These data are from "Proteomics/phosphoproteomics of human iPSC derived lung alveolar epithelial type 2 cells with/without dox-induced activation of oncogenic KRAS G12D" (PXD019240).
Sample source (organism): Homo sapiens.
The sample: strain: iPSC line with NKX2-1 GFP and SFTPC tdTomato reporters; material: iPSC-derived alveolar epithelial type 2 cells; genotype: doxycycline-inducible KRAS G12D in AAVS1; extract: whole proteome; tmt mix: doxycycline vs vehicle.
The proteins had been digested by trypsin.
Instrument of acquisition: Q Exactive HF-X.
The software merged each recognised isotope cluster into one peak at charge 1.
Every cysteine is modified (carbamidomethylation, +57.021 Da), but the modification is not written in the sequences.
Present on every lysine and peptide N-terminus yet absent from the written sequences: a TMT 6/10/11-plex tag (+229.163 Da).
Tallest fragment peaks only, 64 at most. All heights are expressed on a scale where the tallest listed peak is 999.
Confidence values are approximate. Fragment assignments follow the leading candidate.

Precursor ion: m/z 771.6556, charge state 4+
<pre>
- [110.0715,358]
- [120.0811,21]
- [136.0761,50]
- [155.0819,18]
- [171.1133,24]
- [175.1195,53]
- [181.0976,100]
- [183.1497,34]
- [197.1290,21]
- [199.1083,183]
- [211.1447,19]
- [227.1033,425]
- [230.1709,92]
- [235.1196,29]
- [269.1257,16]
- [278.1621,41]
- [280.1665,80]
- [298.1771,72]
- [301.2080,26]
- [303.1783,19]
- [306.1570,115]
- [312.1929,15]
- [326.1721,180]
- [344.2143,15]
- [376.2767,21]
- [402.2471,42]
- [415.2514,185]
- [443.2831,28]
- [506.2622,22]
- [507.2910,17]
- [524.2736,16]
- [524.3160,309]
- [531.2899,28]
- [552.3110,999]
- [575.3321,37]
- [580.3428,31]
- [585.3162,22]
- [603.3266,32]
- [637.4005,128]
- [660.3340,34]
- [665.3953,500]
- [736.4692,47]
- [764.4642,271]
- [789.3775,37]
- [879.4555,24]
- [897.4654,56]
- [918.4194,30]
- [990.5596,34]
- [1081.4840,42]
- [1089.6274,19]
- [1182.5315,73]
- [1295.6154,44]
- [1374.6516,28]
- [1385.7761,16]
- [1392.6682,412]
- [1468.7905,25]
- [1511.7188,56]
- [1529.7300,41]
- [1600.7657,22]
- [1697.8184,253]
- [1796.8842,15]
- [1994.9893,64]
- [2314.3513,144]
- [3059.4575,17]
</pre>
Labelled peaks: y1+ +R 175.1195; y3+ +AG 303.1783; y4+ +V 402.2471; y5+ +E 531.2899; y6+ +E 660.3340; y7+ +E 789.3775; y8+ +E 918.4194; y9+ +Y 1081.4840; y10+ +T 1182.5315; y11+ +L 1295.6154; y12+ +P 1392.6682; y13+ +H 1529.7300; y14+ +A 1600.7657; y15+ +P 1697.8184; y16+ +V 1796.8842; y18+ +PT 1994.9893; b1+ +A 301.2080; b2+ +N 415.2514; b3+ +H 552.3110; b4+ +L 665.3953; b5+ +V 764.4642; b7+ +PE 990.5596; b8+ +V 1089.6274; y12-H2O+ 1374.6516; y13-H2O+ 1511.7188; a3+ 524.3160; a4+ 637.4005; a5+ 736.4692; int VA 171.1133; int PT-H2O 181.0976; int PL-CO 183.1497; int VP 197.1290; int PT 199.1083; int PL 211.1447; int PE 227.1033; int HP 235.1196; int VPT-H2O 280.1665; int VPT 298.1771; int PAH 306.1570; int PLT 312.1929; int VPE 326.1721; int PEVPT 524.2736; int PTVPAH 603.3266; Imm-H 110.0715; Imm-Y 136.0761; tag ion 230.1709
Candidates, best first:
- ANHLVPEVPTVPAHPLTYEEEEVAGR: 99%
Elemental formula: C135[13C]4H216N35[15N]O43; Bonds covered: 22 of 25; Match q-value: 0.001; Observed mass: 3082.593 Da; Residues the ladder does not order: P6-E7, P9-T10, A24-G25